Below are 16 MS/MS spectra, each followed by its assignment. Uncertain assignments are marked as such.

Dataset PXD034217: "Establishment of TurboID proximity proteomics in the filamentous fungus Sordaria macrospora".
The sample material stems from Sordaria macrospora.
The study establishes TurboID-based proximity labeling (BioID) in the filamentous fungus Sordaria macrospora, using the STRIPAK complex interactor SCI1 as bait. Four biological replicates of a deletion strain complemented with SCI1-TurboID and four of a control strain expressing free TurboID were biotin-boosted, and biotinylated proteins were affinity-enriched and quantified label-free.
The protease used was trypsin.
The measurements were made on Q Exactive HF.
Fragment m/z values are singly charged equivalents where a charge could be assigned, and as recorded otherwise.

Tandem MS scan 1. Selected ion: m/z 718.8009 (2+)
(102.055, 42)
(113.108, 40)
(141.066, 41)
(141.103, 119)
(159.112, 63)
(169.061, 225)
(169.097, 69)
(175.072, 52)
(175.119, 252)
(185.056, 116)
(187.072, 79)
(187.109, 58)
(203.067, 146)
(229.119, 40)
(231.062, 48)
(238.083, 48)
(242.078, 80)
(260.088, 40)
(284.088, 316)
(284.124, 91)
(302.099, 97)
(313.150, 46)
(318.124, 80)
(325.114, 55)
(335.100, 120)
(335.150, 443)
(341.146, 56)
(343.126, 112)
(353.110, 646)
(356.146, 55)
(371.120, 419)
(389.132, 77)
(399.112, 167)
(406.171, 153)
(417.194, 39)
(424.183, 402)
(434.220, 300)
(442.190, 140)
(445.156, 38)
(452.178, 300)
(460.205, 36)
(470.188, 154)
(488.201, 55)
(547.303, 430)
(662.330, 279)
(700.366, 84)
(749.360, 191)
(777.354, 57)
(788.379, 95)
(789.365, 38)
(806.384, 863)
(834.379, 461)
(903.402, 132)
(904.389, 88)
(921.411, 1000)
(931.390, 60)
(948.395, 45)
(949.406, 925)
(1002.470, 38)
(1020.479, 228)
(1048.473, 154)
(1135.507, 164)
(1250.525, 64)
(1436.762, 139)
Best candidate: EGDSVDGS[Formyl]DLVC[Carbamidomethyl]R - 50%; or EGDS[Formyl]VDGSDLVC[Carbamidomethyl]R - 10%; or anything else - 40%
The peaks do not settle the modification site.
Observed mass: 1435.587 Da
Marked peaks (best match):
102.055,a1
159.112,internal-SV-CO
169.061,b2-H2O
169.097,internal-SV-H2O
175.072,internal-DS-CO
175.119,y1
185.056,internal-DS-H2O
187.072,b2
187.109,internal-SV
203.067,internal-DS
229.119,internal-DL
231.062,internal-S[Formyl]D
242.078,internal-GDS-H2O
260.088,internal-GDS
284.088,b3-H2O
302.099,b3
318.124,y2-NH3
335.150,y2
371.120,b4-H2O
389.132,b4
417.194,y3-NH3
434.220,y3
460.205,a5
470.188,b5-H2O
488.201,b5
547.303,y4
662.330,y5
777.354,y6
834.379,y7
931.390,y8-H2O
949.406,y8
1048.473,y9
1135.507,y10
1250.525,y11

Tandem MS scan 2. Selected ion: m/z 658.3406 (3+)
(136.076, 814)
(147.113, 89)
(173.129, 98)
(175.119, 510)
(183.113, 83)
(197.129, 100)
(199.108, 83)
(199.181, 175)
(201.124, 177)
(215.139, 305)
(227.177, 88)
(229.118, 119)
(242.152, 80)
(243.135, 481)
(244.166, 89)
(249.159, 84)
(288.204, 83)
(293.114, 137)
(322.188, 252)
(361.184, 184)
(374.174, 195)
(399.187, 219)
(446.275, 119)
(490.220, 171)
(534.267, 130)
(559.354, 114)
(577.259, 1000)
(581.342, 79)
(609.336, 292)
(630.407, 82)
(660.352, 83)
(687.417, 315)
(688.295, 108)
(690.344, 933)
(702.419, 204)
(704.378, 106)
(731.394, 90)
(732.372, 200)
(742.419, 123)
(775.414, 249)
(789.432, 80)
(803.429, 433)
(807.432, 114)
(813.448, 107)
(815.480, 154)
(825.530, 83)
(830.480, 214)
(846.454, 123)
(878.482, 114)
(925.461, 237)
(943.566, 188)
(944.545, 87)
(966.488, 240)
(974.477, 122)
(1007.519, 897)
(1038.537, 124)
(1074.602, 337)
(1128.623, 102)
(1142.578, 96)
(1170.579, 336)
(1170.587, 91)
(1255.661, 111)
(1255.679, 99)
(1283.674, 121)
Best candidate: LRD[Dehydrated]EIPTAEYLISEADR - 75%; or LRDE[Dehydrated]IPTAEYLISEADR - 10%; or anything else - 15%
The peaks do not settle the modification site.
Observed mass: 1972.000 Da
Marked peaks (best match):
136.076,imm Y
173.129,internal-IS-CO
175.119,y1
183.113,internal-IS-H2O
199.108,internal-PT
199.181,internal-LI-CO
201.124,internal-IS
215.139,internal-EI-CO
227.177,internal-LI
243.135,internal-EI
293.114,internal-EY
361.184,y3
399.187,internal-PTAE
577.259,y5
581.342,a5
609.336,b5
690.344,y6
789.432,b7-H2O
803.429,y7
807.432,b7
878.482,b8
966.488,y8
1007.519,b9
1170.579,b10
1255.679,a11
1283.674,b11

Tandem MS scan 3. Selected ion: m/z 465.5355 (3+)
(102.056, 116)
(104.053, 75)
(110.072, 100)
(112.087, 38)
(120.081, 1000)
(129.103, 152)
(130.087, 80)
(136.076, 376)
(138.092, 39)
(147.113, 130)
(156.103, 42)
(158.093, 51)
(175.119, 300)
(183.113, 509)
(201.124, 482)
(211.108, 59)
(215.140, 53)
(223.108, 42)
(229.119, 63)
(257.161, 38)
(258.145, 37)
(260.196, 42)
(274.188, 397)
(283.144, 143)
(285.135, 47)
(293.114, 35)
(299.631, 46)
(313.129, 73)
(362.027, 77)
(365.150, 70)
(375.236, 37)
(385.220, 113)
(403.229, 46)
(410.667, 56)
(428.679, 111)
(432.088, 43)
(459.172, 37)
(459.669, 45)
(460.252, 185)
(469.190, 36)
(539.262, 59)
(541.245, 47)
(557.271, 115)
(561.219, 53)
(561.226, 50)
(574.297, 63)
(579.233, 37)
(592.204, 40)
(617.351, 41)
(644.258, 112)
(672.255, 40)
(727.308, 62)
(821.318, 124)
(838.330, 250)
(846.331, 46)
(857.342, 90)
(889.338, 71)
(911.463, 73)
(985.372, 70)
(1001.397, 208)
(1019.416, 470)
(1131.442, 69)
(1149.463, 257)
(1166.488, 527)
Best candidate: EVFYEMNGEVR + a sodium ion in place of a proton (+21.982 Da) (site open) - 90%
Observed mass: 1393.585 Da
Marked peaks:
102.056,a1
104.053,imm M
112.087,imm R-NH3
120.081,imm F
136.076,imm Y
158.093,y1-NH3
175.119,y1
201.124,a2
211.108,b2-H2O
229.119,b2
257.161,y2-NH3
274.188,y2
385.220,y3-H2O
403.229,y3
428.679,y7(2+)
460.252,y4
557.271,y5-NH3
574.297,y5
672.255,b5-H2O
821.318,b6
1001.397,y8-H2O
1019.416,y8
1149.463,y9-NH3
1166.488,y9

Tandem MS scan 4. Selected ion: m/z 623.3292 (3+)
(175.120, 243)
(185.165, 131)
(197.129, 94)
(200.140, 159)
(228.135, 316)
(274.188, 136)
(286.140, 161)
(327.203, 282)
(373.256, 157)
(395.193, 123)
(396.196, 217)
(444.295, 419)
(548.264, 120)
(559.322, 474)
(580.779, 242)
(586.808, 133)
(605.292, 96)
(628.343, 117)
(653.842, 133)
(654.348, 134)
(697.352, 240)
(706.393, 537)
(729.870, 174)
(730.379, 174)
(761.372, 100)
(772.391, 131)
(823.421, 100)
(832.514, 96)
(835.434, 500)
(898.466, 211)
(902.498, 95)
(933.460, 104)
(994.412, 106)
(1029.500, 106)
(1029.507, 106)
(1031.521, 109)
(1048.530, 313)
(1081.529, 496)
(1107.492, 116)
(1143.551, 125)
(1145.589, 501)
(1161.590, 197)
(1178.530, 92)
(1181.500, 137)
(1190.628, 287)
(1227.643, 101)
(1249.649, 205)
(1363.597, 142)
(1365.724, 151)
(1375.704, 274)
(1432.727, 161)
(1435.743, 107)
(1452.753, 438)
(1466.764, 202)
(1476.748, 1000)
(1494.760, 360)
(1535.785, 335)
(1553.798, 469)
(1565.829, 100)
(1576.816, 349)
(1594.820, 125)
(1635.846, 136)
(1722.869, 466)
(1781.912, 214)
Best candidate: unknown
Observed mass: 1866.966 Da

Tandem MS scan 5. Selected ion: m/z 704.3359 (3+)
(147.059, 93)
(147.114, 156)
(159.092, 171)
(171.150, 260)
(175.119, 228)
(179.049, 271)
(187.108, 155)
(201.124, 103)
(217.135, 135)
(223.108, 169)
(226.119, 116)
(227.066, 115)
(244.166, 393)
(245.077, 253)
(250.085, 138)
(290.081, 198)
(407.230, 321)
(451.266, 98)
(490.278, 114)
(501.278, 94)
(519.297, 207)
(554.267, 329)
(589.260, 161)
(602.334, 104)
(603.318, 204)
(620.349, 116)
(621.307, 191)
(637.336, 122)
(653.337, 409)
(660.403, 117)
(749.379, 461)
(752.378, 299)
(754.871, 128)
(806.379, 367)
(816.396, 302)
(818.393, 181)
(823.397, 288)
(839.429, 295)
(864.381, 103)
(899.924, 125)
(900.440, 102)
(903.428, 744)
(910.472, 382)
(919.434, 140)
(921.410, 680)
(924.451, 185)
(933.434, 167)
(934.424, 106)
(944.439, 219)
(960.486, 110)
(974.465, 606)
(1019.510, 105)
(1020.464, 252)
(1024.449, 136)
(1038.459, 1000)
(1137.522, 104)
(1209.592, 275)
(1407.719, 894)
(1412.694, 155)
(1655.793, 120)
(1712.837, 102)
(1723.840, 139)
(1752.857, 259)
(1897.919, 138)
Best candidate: unidentified
Observed mass: 2109.986 Da

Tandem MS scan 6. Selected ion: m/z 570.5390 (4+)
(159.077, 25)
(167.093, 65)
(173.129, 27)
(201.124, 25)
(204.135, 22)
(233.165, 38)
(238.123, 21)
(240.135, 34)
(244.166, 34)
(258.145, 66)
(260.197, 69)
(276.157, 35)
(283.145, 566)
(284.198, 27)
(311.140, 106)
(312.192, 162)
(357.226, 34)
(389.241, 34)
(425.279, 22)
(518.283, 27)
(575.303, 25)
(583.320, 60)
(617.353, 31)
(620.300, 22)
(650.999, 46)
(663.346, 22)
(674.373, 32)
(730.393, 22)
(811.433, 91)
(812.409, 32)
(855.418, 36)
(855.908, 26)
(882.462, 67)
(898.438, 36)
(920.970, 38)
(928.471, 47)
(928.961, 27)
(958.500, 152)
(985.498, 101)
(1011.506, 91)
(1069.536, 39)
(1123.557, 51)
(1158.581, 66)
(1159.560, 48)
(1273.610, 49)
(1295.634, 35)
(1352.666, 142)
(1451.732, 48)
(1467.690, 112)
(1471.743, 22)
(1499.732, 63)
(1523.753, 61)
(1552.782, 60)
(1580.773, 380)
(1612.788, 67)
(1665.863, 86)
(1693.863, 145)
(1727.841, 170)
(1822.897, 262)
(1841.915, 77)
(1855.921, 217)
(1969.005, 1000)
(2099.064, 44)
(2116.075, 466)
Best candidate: YFLSRPEIGEEFH[Carbamidomethyl]VELEK - 55%; or YFLSRPEIGEEFHVE[Carbamidomethyl]LEK - 20%; or anything else - 25%
The peaks do not settle the modification site.
Observed mass: 2278.127 Da
Marked peaks (best match):
173.129,internal-LS-CO
201.124,internal-LS
258.145,y2-H2O
276.157,y2
283.145,a2
311.140,b2
357.226,internal-LSR
389.241,y3
518.283,y4
617.353,y5
811.433,y6
928.471,y15(2+)
958.500,y7
1069.536,y8-H2O
1273.610,y10
1612.788,y13
1855.921,y15
1969.005,y16
2099.064,y17-NH3
2116.075,y17

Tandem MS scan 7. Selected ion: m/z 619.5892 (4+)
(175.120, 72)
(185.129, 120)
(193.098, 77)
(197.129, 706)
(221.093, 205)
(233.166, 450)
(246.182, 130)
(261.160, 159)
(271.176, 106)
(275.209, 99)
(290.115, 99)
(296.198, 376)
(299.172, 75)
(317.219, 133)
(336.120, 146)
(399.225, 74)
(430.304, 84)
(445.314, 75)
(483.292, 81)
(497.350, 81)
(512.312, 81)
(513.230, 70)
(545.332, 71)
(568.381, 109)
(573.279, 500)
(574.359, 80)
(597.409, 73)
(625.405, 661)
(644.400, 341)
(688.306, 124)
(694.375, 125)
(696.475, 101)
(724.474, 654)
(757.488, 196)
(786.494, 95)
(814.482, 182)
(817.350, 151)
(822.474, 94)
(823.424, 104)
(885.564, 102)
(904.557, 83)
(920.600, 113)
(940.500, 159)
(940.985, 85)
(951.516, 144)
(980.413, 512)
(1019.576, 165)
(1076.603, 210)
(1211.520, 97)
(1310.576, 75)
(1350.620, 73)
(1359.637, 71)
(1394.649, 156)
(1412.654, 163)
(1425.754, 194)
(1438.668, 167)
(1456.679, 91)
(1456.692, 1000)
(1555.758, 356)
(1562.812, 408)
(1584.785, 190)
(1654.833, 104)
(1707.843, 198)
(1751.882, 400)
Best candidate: KLAIAAGVPVVPGTEGAVETFEAVK with a sodium ion in place of a proton (+21.982 Da); the site is not settled - 90%
Observed mass: 2474.328 Da
Marked peaks:
246.182,y2
296.198,b3-NH3
299.172,internal-AAGV
317.219,y3
497.350,b5
568.381,b6
597.409,a7
625.405,b7
694.375,y6
696.475,a8
724.474,b8
823.424,y7
920.600,b10
1359.637,y13
1438.668,y14-H2O
1456.692,y14
1555.758,y15
1654.833,y16
1751.882,y17

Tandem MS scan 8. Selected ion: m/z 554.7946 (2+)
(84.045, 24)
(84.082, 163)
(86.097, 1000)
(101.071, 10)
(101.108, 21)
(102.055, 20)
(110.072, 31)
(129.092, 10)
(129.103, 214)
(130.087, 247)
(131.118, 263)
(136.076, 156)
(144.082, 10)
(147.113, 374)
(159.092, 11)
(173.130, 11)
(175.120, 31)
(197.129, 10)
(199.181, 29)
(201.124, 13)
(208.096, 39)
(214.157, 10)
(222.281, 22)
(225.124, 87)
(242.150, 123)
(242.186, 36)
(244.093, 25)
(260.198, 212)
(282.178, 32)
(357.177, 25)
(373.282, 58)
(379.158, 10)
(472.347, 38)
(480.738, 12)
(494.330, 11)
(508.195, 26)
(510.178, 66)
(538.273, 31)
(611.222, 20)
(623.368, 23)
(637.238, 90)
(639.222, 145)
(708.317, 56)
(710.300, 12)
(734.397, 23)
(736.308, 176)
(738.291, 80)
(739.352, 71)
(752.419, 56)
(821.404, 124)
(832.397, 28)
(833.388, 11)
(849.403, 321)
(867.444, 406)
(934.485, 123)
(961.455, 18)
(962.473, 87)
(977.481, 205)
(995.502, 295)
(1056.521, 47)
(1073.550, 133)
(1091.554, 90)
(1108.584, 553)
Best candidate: LQDEEVILK + a sodium ion in place of a proton (+21.982 Da) (site open) - 90%
Observed mass: 1107.575 Da
Marked peaks:
84.045,imm E-H2O
84.082,imm K-NH3
86.097,imm L/I
101.071,imm Q
101.108,imm K
102.055,imm E
129.103,y1-H2O
130.087,y1-NH3
147.113,y1
214.157,a2
225.124,b2-NH3
242.150,b2
242.186,y2-H2O
244.093,internal-QD
260.198,y2
357.177,b3
373.282,y3
472.347,y4
508.195,b4
637.238,b5
708.317,a6
734.397,y6-H2O
736.308,b6
752.419,y6
821.404,a7
849.403,b7
867.444,y7
934.485,a8
962.473,b8
977.481,y8-H2O
995.502,y8
1108.584,prec

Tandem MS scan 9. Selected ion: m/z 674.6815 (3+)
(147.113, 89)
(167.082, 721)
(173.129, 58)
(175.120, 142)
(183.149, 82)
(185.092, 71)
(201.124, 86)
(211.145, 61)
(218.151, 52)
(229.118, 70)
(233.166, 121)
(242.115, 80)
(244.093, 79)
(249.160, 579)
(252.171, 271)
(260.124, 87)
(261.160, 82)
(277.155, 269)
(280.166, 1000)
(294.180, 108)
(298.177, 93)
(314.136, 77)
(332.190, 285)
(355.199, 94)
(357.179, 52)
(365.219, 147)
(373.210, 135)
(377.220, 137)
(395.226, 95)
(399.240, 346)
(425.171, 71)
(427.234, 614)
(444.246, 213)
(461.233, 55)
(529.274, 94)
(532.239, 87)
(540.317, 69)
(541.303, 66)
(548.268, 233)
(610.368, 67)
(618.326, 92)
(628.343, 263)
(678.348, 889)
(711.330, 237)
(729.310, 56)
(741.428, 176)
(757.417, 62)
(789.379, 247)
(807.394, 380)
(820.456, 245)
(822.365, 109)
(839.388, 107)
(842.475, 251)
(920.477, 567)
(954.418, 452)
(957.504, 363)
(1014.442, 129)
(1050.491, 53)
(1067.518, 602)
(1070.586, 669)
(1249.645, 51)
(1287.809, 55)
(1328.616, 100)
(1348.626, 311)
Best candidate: [Carbamidomethyl]-TTLAPLTTVIDQYSEGQK - 70%; or anything else - 30%
Observed mass: 2021.023 Da
Marked peaks:
147.113,y1
242.115,b2-H2O
260.124,b2
332.190,y3
355.199,b3-H2O
357.179,internal-IDQ
373.210,b3
444.246,b4
461.233,y4
541.303,b5
548.268,y5
711.330,y6
822.365,y7-NH3
839.388,y7
954.418,y8
1050.491,y9-NH3
1067.518,y9

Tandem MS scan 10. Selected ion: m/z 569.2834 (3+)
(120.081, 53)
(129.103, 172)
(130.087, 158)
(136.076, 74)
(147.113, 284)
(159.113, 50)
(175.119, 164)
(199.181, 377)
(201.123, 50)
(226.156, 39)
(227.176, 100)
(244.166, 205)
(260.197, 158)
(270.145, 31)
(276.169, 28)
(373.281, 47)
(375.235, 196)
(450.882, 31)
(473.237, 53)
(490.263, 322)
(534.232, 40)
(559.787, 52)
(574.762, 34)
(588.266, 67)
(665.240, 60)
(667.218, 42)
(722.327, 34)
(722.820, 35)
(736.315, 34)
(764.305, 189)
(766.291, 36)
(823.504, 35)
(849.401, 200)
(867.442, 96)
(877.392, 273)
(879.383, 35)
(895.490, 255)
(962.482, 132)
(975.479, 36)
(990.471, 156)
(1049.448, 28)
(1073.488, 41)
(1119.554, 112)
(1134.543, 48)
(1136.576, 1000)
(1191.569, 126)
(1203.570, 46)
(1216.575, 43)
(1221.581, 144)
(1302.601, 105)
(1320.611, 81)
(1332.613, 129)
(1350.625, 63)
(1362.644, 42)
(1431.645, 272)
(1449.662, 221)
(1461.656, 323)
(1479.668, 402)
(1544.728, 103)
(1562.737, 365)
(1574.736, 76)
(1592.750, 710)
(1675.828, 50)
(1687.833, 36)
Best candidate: ILEESPAPLLDDVTR and a calcium ion in place of two protons (+37.947 Da), position not fixed by the fragments - 90%
Observed mass: 1704.828 Da
Marked peaks:
175.119,y1
199.181,a2
227.176,b2
276.169,y2
375.235,y3
450.882,y12(3+)
473.237,y4-NH3
490.263,y4
1134.543,y10
1203.570,y11-H2O
1216.575,b11
1221.581,y11
1332.613,y12-H2O
1350.625,y12
1461.656,y13-H2O
1479.668,y13
1574.736,y14-H2O
1592.750,y14

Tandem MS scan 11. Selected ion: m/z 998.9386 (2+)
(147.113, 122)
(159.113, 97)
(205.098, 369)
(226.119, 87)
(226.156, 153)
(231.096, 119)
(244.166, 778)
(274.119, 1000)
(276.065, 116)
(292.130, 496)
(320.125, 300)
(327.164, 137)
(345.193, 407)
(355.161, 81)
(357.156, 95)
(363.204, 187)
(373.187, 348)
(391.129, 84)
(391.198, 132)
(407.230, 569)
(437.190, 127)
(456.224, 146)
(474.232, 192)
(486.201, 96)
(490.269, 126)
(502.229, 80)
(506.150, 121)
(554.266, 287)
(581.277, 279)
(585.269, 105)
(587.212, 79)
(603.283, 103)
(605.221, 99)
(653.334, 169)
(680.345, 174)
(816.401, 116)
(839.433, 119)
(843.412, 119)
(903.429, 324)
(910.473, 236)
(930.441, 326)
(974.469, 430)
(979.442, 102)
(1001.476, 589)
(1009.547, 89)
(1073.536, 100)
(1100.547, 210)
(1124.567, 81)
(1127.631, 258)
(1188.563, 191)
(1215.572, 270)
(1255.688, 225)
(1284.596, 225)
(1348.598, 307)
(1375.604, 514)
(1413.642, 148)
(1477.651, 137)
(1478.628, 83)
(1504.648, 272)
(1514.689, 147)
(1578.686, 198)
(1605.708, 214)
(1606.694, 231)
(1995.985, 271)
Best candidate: FGSVT[Formyl]EC[Carbamidomethyl]DVASYVM[Oxidation]YPK - 90%
PTMs: formylation on T5, carbamidomethylation on C7 and oxidation on M14 | Observed mass: 1995.863 Da | Stretches of unproven order: F1-G2
Marked peaks:
147.113,y1
205.098,b2
226.156,y2-H2O
244.166,y2
274.119,b3-H2O
276.065,internal-C[Carbamidomethyl]D
292.130,b3
363.204,a4
373.187,b4-H2O
391.198,b4
407.230,y3
490.269,y4-CH4SO
502.229,b5-H2O
554.266,y4
653.334,y5
816.401,y6
839.433,y7-CH4SO
903.429,y7
910.473,y8-CH4SO
974.469,y8
1073.536,y9
1124.567,y10-CH4SO
1188.563,y10
1284.596,y11-CH4SO
1348.598,y11
1413.642,y12-CH4SO
1477.651,y12
1606.694,y13

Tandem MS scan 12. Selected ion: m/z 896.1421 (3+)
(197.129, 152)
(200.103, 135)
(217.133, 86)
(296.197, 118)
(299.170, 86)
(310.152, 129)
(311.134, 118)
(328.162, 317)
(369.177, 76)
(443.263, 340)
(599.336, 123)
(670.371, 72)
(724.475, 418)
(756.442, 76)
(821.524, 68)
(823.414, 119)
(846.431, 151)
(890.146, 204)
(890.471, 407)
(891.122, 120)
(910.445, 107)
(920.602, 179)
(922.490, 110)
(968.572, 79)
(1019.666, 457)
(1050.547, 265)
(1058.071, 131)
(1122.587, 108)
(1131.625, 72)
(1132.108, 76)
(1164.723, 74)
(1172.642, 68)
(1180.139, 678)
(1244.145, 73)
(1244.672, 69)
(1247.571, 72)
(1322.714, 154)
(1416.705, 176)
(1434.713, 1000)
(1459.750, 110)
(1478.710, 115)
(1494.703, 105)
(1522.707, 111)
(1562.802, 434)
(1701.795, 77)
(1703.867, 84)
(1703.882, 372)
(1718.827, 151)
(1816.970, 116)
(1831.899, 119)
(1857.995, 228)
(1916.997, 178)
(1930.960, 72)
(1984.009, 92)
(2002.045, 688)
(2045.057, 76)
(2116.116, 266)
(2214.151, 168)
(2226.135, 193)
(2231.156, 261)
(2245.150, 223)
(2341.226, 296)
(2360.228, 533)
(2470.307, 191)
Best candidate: QAQPFLGQLPEFGAPVIVGQKPAQK, carrying a potassium ion in place of a proton (+37.956 Da) at an undetermined site - 90%
Observed mass: 2685.404 Da
Marked peaks:
197.129,internal-PV
200.103,b2
299.170,internal-LGQ
310.152,b3-H2O
311.134,b3-NH3
328.162,b3
443.263,y4
756.442,y7
890.146,prec-H2O(3+)
890.471,prec-NH3(3+)
968.572,y9
1058.071,y20(2+)
1122.587,b21(2+)
1131.625,y21(2+)
1164.723,y11
1180.139,y22(2+)
1244.145,y23(2+)
1247.571,b11
1494.703,a14
1522.707,b14
1701.795,b16-NH3
1703.882,y16
1718.827,b16
1816.970,y17
1831.899,b17
1930.960,b18
1984.009,y19-H2O
2002.045,y19
2226.135,b21-H2O
2245.150,y21-NH3
2341.226,b22
2470.307,y23-NH3

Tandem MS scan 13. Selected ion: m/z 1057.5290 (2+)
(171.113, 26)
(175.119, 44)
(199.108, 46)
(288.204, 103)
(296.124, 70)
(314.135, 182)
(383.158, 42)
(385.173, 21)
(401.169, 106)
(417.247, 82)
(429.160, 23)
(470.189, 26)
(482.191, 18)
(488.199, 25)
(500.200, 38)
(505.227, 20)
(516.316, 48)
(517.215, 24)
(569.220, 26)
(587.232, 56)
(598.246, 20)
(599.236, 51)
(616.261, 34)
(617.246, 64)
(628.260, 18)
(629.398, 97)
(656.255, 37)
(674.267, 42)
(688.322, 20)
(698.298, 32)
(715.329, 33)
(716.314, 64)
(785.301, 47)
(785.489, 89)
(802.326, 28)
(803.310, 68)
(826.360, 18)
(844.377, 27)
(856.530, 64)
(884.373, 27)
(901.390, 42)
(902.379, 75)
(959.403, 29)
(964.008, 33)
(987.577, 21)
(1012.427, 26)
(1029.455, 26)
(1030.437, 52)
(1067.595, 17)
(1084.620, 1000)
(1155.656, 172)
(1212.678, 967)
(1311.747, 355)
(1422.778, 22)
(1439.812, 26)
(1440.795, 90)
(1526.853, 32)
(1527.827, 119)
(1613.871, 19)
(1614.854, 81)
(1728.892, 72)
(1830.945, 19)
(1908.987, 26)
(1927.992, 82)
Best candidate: ADPTDSSQ[Deamidated]VGAPMAGVLVELR - 98%
PTMs: deamidation on Q8 | Observed mass: 2113.043 Da | Stretches of unproven order: A1-D2, G15-V16
Marked peaks:
171.113,internal-PT-CO
175.119,y1
199.108,internal-PT
288.204,y2
296.124,internal-DPT-H2O
314.135,internal-DPT
385.173,b4
401.169,internal-PTDS
417.247,y3
429.160,internal-DPTD
482.191,b5-H2O
488.199,internal-PTDSS
500.200,b5
516.316,y4
569.220,b6-H2O
587.232,b6
617.246,internal-PTDSSQ[Deamidated]
629.398,y5
656.255,b7-H2O
674.267,b7
785.301,b8-H2O
785.489,y7
803.310,b8
856.530,y8
884.373,b9-H2O
902.379,b9
959.403,b10
987.577,y9
1012.427,b11-H2O
1030.437,b11
1067.595,y10-NH3
1084.620,y10
1155.656,y11
1212.678,y12
1311.747,y13
1422.778,y14-H2O
1440.795,y14
1527.827,y15
1614.854,y16
1830.945,y18
1927.992,y19

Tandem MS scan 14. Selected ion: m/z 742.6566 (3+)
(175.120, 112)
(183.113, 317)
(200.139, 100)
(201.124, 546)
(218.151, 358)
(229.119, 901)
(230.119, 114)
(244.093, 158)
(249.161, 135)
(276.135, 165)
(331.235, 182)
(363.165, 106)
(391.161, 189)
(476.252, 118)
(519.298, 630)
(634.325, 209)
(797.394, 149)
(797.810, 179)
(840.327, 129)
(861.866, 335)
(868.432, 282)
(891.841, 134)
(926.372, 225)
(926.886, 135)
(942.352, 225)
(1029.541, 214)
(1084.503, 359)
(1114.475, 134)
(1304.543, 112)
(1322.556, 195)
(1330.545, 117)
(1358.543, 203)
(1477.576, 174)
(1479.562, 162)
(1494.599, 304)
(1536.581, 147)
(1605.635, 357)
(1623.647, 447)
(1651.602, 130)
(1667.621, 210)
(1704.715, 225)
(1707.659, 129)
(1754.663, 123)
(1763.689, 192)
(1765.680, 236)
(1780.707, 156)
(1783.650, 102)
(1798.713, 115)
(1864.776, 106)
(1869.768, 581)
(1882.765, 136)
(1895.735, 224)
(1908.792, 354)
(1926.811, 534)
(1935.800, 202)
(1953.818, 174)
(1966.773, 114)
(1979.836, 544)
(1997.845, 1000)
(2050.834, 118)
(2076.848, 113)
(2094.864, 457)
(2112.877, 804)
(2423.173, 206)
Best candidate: IDAGFVEGDTVSEAYDGMIAK, carrying a calcium ion in place of two protons (+37.947 Da) at an undetermined site - 90%
Observed mass: 2224.948 Da
Marked peaks:
200.139,y2-H2O
201.124,a2
218.151,y2
229.119,b2
230.119,b2 M+1
244.093,internal-DAG
276.135,internal-AGF
331.235,y3
391.161,internal-DAGF
519.298,y5
634.325,y6
797.394,y7
861.866,y16(2+)
868.432,y8
926.886,y17-NH3(2+)
942.352,b9
1084.503,y10
1330.545,a13
1358.543,b13
1477.576,y14-NH3
1494.599,y14
1605.635,y15-H2O
1623.647,y15
1704.715,y16-H2O
1707.659,b16
1869.768,y17
1895.735,b18
1908.792,y18-H2O
1926.811,y18
1979.836,y19-H2O
1997.845,y19
2094.864,y20-H2O
2112.877,y20

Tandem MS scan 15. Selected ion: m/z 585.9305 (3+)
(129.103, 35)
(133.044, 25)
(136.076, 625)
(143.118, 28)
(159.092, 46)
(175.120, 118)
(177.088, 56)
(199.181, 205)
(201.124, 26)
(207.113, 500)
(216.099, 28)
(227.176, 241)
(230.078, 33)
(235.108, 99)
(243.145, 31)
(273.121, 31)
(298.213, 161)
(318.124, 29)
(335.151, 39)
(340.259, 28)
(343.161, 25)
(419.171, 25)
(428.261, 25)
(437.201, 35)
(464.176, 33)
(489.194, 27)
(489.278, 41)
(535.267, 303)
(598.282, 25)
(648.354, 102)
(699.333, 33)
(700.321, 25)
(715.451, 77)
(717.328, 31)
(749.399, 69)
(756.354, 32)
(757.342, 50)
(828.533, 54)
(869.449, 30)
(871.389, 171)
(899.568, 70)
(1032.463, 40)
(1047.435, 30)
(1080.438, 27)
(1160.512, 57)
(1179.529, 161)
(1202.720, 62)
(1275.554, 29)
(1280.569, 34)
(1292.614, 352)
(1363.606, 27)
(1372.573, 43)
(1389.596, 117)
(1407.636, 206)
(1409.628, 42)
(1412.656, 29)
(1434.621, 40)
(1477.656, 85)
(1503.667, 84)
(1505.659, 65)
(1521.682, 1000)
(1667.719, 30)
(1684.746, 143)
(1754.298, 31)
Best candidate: not identified
Observed mass: 1754.770 Da

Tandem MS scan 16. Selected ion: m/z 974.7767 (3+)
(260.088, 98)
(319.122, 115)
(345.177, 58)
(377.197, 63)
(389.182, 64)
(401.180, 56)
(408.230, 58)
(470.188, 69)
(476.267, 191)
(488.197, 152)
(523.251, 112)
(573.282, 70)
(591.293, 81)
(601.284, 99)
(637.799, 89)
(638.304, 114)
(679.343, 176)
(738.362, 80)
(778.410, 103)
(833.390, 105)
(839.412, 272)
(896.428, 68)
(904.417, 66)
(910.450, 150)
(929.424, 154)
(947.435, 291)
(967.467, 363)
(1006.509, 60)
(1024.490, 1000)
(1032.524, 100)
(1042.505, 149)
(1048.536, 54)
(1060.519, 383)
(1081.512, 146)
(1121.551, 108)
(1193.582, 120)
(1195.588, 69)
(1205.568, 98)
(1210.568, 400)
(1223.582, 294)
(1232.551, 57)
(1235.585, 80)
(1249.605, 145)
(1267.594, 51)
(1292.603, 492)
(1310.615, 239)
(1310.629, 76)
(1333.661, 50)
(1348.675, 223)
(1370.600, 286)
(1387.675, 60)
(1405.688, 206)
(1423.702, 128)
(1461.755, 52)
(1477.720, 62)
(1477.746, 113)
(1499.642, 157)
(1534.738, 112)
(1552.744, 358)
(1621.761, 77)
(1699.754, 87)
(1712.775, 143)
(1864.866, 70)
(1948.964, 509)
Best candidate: ETSHALH[Carbamidomethyl]NLYSLEC[Carbamidomethyl]WGGATFDVAMR - 30%; or ETSH[Carbamidomethyl]ALHNLYSLEC[Carbamidomethyl]WGGATFDVAMR - 30%; or E[Carbamidomethyl]TSHALHNLYSLEC[Carbamidomethyl]WGGATFDVAMR - 10%; or anything else - 30%
The peaks do not settle the modification site.
Observed mass: 2921.308 Da
Marked peaks (best match):
377.197,y3
476.267,y4
573.282,y5-H2O
591.293,y5
738.362,y6
833.390,b7
839.412,y7
910.450,y8
929.424,b8-H2O
947.435,b8
967.467,y9
1024.490,y10
1032.524,a9
1042.505,b9-H2O
1060.519,b9
1195.588,a10
1205.568,b10-H2O
1210.568,y11
1223.582,b10
1292.603,b11-H2O
1310.615,b11
1370.600,y12
1405.688,b12-H2O
1423.702,b12
1499.642,y13
1534.738,b13-H2O
1552.744,b13
1699.754,y15
1712.775,b14